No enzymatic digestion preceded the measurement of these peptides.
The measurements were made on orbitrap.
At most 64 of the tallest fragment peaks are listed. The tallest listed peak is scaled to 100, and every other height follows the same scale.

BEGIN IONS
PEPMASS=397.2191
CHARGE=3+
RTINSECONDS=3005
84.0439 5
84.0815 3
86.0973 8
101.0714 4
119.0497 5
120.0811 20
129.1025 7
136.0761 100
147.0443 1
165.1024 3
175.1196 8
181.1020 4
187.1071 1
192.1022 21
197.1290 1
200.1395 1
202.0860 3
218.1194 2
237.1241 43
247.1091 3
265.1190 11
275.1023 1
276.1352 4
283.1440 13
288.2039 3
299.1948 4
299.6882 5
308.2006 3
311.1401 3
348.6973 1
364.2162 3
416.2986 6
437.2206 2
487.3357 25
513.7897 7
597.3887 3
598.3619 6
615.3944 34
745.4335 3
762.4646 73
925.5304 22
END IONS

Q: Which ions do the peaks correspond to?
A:
- 175.1196: y1 +R
- 288.2039: y2 +I
- 416.2986: y3 +K
- 487.3357: y4 +A
- 615.3944: y5 +Q
- 308.2006: y5++
- 762.4646: y6 +F
- 925.5304: y7 +Y
- 513.7897: y8++ +T
- 265.1190: b2 +YT
- 200.1395: y3-NH3++
- 299.6882: y5-NH3++
- 745.4335: y6-NH3
- 247.1091: b2-H2O
- 237.1241: a2
- 276.1352: internal-FQ
- 283.1440: internal-YF-CO
- 311.1401: internal-YF
- 84.0439: immonium Q-NH3
- 84.0815: immonium K-NH3
- 86.0973: immonium L/I
- 101.0714: immonium Q
- 120.0811: immonium F
- 136.0761: immonium Y

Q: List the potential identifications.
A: YTYFQAKIR (prob. 99%)

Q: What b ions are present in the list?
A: b2.